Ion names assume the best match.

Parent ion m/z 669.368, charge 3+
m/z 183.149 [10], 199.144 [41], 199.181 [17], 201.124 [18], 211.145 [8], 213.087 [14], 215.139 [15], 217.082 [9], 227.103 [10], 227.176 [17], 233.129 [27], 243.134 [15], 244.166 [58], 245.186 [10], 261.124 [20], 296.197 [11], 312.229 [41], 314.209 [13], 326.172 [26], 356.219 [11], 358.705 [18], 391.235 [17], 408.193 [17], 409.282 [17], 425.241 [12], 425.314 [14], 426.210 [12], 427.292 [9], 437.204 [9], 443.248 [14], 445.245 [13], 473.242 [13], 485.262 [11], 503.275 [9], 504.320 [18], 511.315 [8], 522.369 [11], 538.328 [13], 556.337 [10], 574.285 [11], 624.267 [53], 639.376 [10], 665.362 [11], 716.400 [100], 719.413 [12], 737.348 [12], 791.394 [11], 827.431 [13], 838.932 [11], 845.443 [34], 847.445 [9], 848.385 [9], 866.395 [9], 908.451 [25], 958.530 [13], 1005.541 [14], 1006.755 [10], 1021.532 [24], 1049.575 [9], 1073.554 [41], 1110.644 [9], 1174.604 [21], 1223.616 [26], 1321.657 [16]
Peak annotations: 244.166: y2 +PK; 391.235: y3 +F; 504.320: y4 +L; 716.400: y6 +PD; 358.705: y6^2; 845.443: y7 +E; 958.530: y8 +I; 1073.554: y9 +D; 1174.604: y10 +T; 1321.657: y11 +F; 791.394: y13^2 +PY; 199.144: b2 +VV; 312.229: b3 +I; 425.314: b4 +L; 522.369: b5 +P; 827.431: y7-18; 838.932: y14-18^2; 183.149: internal-LP-28; 199.181: internal-IL-28; 211.145: internal-LP; 213.087: internal-PD; 215.139: internal-IE-28; 217.082: internal-TD; 227.103: internal-EP; 227.176: internal-IL; 233.129: internal-PY-28; 243.134: internal-IE; 261.124: internal-PY; 326.172: internal-PDL; 408.193: internal-PYF; 473.242: internal-PDLF; 624.267: internal-PYFTD; 737.348: internal-PYFTDI
Shortlist:
* VVILPYFTDIEPDLFPK, 99%
Modified residues: none
Formula: C99H148N18O26
Share of listed intensity explained: 66%
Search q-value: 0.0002
From protein: Protein disulfide-isomerase EUG1 (EUG1, P32474)
Position in protein: 234-250

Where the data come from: Biological source: Saccharomyces cerevisiae. Sample details: material: affinity pull-down eluate. Proteolysis: trypsin. Source instrument: Orbitrap Fusion Lumos. Where isotope peaks gave a fragment's charge, it was converted to its singly charged m/z.